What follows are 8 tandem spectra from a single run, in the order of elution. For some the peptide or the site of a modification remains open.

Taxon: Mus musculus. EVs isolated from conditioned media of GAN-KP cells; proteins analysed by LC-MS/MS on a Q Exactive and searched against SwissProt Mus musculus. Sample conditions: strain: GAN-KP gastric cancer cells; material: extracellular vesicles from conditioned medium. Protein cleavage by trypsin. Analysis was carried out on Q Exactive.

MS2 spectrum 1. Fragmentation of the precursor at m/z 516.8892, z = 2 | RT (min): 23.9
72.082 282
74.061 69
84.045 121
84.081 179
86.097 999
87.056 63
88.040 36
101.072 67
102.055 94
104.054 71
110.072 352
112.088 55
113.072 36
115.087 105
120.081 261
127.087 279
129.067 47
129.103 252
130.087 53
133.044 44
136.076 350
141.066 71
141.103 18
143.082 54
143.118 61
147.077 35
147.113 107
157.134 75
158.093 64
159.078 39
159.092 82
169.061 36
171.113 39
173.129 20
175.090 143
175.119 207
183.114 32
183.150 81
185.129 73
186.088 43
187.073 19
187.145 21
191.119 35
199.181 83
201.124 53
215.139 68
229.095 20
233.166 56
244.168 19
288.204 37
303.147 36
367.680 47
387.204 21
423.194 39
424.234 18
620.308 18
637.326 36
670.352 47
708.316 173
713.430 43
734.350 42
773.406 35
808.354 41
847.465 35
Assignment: not identified

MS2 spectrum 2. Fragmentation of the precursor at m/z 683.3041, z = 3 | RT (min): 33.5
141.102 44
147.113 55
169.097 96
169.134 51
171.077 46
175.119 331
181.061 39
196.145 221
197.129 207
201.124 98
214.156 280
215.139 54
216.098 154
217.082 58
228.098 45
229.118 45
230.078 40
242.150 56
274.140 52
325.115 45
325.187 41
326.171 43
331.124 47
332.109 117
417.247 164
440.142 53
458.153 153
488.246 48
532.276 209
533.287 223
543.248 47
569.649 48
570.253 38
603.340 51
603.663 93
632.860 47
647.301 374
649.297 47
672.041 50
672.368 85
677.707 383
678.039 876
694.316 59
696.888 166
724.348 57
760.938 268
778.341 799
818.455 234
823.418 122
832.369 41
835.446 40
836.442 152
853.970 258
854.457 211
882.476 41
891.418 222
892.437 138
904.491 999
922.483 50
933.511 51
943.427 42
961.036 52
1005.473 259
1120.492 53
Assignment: not identified

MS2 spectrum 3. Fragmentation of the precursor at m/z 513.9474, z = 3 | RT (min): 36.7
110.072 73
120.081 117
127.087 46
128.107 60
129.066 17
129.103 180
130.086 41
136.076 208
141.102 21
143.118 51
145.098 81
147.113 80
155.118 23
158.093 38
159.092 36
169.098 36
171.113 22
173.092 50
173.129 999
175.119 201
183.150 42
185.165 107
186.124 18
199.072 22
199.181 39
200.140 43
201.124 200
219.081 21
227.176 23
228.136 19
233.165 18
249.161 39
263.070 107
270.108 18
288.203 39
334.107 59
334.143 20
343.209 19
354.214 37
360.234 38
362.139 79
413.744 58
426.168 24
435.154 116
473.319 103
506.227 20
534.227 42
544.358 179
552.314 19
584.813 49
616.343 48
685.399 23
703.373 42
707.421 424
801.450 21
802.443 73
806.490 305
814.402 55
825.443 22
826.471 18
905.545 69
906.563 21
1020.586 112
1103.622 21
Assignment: no reliable match

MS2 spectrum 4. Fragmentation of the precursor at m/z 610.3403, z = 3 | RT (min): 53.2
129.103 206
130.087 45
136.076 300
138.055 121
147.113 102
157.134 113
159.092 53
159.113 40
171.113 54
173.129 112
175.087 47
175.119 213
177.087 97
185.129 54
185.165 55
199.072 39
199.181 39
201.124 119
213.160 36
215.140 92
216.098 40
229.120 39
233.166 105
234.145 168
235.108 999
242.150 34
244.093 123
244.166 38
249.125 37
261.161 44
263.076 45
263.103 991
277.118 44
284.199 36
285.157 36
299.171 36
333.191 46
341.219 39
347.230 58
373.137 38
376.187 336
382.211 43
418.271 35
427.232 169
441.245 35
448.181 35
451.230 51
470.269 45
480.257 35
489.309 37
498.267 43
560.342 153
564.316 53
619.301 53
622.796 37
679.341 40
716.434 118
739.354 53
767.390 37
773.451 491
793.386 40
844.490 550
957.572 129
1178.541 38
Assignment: no confident match

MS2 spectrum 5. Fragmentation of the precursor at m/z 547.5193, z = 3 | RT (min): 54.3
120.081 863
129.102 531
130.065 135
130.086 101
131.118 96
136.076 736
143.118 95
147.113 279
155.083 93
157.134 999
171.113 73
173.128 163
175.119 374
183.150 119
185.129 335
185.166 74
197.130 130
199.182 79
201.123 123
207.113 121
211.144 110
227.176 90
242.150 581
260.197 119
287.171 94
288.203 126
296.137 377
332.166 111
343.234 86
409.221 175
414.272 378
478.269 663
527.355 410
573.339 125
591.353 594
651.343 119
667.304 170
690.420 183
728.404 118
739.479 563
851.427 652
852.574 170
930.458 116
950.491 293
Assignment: unassigned

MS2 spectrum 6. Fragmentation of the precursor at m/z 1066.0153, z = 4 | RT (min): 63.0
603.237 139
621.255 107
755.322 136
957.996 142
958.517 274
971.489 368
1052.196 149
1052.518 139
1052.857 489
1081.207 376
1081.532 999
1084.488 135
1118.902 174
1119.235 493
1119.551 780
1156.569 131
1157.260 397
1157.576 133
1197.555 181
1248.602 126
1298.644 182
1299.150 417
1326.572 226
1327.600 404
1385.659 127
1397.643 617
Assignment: no confident match

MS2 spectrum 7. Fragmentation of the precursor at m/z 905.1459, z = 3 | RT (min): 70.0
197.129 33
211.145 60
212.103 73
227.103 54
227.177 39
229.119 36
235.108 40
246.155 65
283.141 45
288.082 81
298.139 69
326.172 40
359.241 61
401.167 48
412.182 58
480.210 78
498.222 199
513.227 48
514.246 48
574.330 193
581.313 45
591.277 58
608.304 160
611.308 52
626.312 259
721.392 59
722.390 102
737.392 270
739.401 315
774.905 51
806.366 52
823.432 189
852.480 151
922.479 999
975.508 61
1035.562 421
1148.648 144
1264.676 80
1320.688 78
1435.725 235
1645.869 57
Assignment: NPAETLLLSEPLNGDLLGQYSQLAR picked at isotope +1 0.90
Elemental formula: C119H194N32O40
Bonds covered: 15 of 24
Ions assigned: 211.15 -> int. PL, 212.10 -> b2, 227.10 -> int. EP, 227.18 -> int. LL, 229.12 -> int. DL, 246.16 -> y2, 283.14 -> b3, 298.14 -> int. PAE, 359.24 -> y3, 412.18 -> b4, 513.23 -> b5, 574.33 -> y5, 608.30 -> b6-H2O, 626.31 -> b6, 721.39 -> b7-H2O, 722.39 -> b7-H2O isotope, 737.39 -> y6, 739.40 -> b7, 852.48 -> b8, 922.48 -> y8, 1035.56 -> y9, 1148.65 -> y10, 1320.69 -> y12

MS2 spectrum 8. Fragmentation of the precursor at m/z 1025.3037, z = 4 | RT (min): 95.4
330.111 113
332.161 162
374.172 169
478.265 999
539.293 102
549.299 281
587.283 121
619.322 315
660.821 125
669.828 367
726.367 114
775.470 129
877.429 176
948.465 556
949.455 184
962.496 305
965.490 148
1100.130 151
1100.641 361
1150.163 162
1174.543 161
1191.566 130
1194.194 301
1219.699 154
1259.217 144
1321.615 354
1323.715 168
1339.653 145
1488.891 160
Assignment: not identified